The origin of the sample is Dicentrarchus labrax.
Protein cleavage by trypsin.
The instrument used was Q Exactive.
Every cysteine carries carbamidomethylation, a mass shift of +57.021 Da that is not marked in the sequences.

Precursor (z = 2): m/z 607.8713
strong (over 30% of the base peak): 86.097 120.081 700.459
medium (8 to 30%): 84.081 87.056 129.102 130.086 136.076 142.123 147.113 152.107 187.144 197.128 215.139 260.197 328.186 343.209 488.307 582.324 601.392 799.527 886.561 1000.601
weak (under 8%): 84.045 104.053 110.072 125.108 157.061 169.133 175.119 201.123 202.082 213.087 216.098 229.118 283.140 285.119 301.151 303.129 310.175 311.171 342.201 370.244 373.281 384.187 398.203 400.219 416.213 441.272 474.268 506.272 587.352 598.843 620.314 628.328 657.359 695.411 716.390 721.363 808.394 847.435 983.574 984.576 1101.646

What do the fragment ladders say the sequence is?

Given a precursor m/z of 607.8713 and a charge of 2+, the neutral mass equals 1213.728 Da.

For the y series, read from the C-terminus and start from water plus a proton (19.018):
y1 147.113: +128.095 = K
y2 260.197: +113.084 = L/I
y3 373.281: +113.084 = L/I
y4 488.307: +115.026 = D
y5 601.392: +113.085 = L/I
y6 700.459: +99.067 = V
y7 799.527: +99.068 = V
y8 886.561: +87.034 = S
y9 1000.601: +114.040 = N
y10 1101.646: +101.045 = T
What is left from the last y ion to MH+: 113.09 = L/I

b ladder, read from the N-terminal end, beginning with a proton (1.007):
b2 215.139: +214.132 = tentatively L/I + T, order unknown
b4 416.213: +201.074 = tentatively N + S, order unknown

Spectrum assigned to LTNSVVLDILK (calc. 1213.728 Da). The steps do not tell L from I, so the letters chosen there are not shown by the ladders.

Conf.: confident, 99%
Fragment assignments:
147.113  y1
260.197  y2
373.281  y3
488.307  y4
601.392  y5
700.459  y6
799.527  y7
886.561  y8
1000.601  y9
1101.646  y10
215.139  b2
416.213  b4
129.102  y1-H2O
130.086  y1-NH3
983.574  y9-NH3
197.128  b2-H2O
311.171  b3-H2O
398.203  b4-H2O
187.144  a2
201.123  internal LD-CO
202.082  internal NS
216.098  internal TN
229.118  internal LD
283.140  internal NSV-H2O
285.119  internal TNS-H2O
301.151  internal NSV
303.129  internal TNS
328.186  internal VLD
342.201  internal LDI
400.219  internal NSVV
441.272  internal VLDI
84.081  K-NH3 immonium
86.097  L/I immonium
87.056  N immonium
984.576  y9-NH3 13C